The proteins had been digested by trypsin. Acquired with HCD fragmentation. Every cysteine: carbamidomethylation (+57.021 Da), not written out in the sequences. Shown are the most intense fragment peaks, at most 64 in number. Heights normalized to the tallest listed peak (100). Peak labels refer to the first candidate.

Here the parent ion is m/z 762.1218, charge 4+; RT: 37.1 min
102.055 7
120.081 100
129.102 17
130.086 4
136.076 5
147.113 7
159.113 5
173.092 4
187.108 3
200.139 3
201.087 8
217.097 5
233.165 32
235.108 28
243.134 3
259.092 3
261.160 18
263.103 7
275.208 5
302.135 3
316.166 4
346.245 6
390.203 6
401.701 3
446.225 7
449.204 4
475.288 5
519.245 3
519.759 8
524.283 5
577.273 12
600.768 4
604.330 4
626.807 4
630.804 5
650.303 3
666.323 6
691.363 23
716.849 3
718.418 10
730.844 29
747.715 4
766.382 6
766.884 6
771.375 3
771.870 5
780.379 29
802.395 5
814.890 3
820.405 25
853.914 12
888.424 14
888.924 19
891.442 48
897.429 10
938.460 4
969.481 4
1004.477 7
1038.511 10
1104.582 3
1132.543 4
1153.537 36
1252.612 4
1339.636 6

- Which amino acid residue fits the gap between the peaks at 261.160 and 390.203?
  Measured gap 129.043 versus residue mass 129.043: a match to glutamate (E).

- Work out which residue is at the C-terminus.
  Lysine [K].

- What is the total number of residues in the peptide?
  Length: 26 residues.

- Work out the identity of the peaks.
  - 120.081: imm F
- 891.442: y8
- 1153.537: y10
- 233.165: a2
- 730.844: b12++
- 780.379: b13++
- 235.108: internal FS
- 820.405: y7
- 691.363: y6
- 888.924: b15-H2O++ isotope
- 261.160: b2
- 129.102: y1-H2O
- 888.424: b15-H2O++
- 853.914: b14++
- 577.273: y10++
- 897.429: b15++
- 1038.511: y9
- 201.087: internal EA
- 519.759: y9++
- 102.055: imm E
- 1004.477: b17++
- 446.225: y8++
- 147.113: y1
- 263.103: internal N[Deamidated]F
- 390.203: b3
- 1339.636: y12
- 666.323: b11++
- 346.245: y3
- 802.395: y7-H2O
- 136.076: imm Y
- 217.097: internal FS-H2O
- 159.113: internal SV-CO
- 275.208: y2
- 475.288: y4
- 630.804: b10++
- 771.870: b13-NH3++
- 1252.612: y11
- 173.092: internal EA-CO
- 969.481: b8
- 1132.543: b9
- 449.204: internal FSVN[Deamidated]
- 604.330: y5
- 626.807: y11++
- 130.086: y1-NH3
- 401.701: y7-H2O++
- 187.108: internal SV
- 259.092: internal EE
- 519.245: b4
- 302.135: internal SVN[Deamidated]
- 200.139: internal AK
- 771.375: b13-H2O++
- 243.134: internal LE

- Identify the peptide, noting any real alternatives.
  #1 FLEEAKNHYQAEVFSVN[Deamidated]FAESEEAKK (confidence 0.99)

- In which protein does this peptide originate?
  Alpha-1-antitrypsin 1-1 (Serpina1a, P07758), residues 148 to 173; it is shared, with other genes numbering 4.

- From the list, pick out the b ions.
  b2, b3, b4, b8, b9, b10, b11, b12, b13, b14, b15 and b17.

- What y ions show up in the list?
  y1, y2, y3, y4, y5, y6, y7, y8, y9, y10, y11 and y12.

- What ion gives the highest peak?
  It is imm F at m/z 120.081: the immonium ion of phenylalanine.